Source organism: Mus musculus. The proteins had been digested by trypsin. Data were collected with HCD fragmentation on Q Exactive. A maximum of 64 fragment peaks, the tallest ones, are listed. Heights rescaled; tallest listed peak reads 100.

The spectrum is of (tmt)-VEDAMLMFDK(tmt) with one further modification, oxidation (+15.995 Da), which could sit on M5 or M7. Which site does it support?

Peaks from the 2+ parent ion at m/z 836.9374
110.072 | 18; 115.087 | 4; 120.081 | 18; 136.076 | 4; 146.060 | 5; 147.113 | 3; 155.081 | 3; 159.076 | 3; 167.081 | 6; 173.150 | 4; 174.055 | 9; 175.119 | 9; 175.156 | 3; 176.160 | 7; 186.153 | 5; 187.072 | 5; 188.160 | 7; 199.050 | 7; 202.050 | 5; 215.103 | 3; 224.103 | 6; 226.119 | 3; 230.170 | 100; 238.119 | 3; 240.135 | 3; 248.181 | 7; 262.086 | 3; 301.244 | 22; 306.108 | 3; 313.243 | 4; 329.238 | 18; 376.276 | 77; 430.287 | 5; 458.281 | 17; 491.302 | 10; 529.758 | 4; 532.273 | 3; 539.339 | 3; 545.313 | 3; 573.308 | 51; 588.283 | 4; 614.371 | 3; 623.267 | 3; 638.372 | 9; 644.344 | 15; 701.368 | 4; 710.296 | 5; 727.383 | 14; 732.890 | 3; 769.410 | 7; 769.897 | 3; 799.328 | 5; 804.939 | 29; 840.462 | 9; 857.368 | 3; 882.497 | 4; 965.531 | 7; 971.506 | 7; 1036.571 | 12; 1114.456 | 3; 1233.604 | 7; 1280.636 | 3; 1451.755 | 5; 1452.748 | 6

Evidence: y4 at 769.410 and y5 at 882.497. Fits M5. Does not fit M7. site: M5 | peptide: (tmt)-VEDAM(ox)LMFDK(tmt).

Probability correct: 99%
Annotation: 120.08: imm F; 230.17: whole tag; 301.24: a1; 329.24: b1; 376.28: y1; 430.29: a2; 458.28: b2; 491.30: y2; 545.31: a3; 573.31: b3; 638.37: y3; 644.34: b4; 727.38: b5-CH4SO; 769.41: y4; 804.94: parent-CH4SO^2; 840.46: b6-CH4SO; 882.50: y5; 965.53: y6-CH4SO; 971.51: b7-CH4SO; 1036.57: y7-CH4SO; 1233.60: b9-CH4SO; 1280.64: y9-CH4SO